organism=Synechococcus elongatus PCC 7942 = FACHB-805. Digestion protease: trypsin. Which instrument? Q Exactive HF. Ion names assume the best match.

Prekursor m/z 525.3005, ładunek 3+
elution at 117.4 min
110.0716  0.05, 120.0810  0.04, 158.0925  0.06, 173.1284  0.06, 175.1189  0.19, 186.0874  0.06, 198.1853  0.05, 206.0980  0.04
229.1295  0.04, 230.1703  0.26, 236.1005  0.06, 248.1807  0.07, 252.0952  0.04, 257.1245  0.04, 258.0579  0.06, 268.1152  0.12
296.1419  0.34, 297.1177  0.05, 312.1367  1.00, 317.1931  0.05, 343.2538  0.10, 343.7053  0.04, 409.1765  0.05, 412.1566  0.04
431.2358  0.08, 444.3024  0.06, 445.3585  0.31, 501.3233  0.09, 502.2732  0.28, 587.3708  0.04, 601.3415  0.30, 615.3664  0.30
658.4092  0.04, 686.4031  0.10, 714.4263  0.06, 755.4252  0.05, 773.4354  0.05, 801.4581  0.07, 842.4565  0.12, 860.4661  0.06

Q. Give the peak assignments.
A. 175.1189 [y1 +R], 317.1931 [y3 +AA], 431.2358 [y4 +N], 502.2732 [y5 +A], 601.3415 [y6 +V], 714.4263 [y7 +I], 801.4581 [y8 +S], 343.2538 [b1 +[+229.1629]-I], 444.3024 [b2 +T], 501.3233 [b3 +G], 615.3664 [b4 +N], 686.4031 [b5 +A], 773.4354 [b6 +S], 860.4661 [b7 +S], 158.0925 [y1-NH3], 229.1295 [y2-NH3], 755.4252 [b6-H2O], 842.4565 [b7-H2O], 587.3708 [a4], 658.4092 [a5], 186.0874 [int NA], 257.1245 [int ANA], 230.1703 [intact tag]

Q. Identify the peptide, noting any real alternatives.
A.
* [+229.1629]-ITGNASSIVANAAR, probability 0.99

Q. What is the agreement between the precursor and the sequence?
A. Taking 525.3002 as the calculated m/z, the error equals +0.6 ppm.

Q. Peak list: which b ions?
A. b1, b2, b3, b4, b5, b6 and b7.

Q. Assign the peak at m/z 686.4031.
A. Assignment for m/z 686.4031: b5, i.e. the first 5 residues (ITGNA), charge 1+.